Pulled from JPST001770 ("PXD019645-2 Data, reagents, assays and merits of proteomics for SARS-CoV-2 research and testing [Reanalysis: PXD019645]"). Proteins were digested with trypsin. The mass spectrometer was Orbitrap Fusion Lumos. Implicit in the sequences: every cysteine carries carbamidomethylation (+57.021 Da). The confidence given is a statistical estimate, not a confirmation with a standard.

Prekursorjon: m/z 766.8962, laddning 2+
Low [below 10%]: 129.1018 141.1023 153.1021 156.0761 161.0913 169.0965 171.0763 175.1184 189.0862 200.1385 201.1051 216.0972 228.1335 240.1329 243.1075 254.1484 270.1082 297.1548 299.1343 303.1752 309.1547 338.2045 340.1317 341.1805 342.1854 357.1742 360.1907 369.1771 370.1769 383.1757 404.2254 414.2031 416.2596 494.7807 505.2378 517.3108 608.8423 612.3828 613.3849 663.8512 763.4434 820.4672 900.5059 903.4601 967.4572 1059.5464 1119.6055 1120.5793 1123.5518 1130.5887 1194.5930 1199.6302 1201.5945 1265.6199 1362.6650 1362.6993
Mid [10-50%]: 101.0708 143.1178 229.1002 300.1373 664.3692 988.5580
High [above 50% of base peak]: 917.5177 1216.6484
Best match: TSQPMAPGVFLTQR
P(correct): 99%
Elemental formula: C67H109N19O20S; Monoisotopic mass: 1531.7817 Da; Precursor mass error: -2.5 ppm; Backbone bonds with an ion: 12 of 13; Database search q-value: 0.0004; Measured neutral mass: 1531.778 Da; Order not fixed by the main ion series: T1-S2
Fragment ions: 101.07: imm. Q | 141.10: int AP-CO | 161.09: a(2) | 169.10: int AP | 171.08: b(2)-H2O | 175.12: y(1) | 189.09: b(2) | 201.11: int PM-CO | 216.10: int SQ | 229.10: int PM | 254.15: int PGV | 299.13: b(3)-H2O | 300.14: int PMA | 303.18: y(2) | 404.23: y(3) | 414.20: b(4) | 494.78: y(9)++ | 517.31: y(4) | 663.85: y(12)-H2O++ | 664.37: y(5) | 763.44: y(6) | 820.47: y(7) | 917.52: y(8) | 988.56: y(9) | 1119.61: y(10) | 1199.63: y(11)-NH3 | 1216.65: y(11)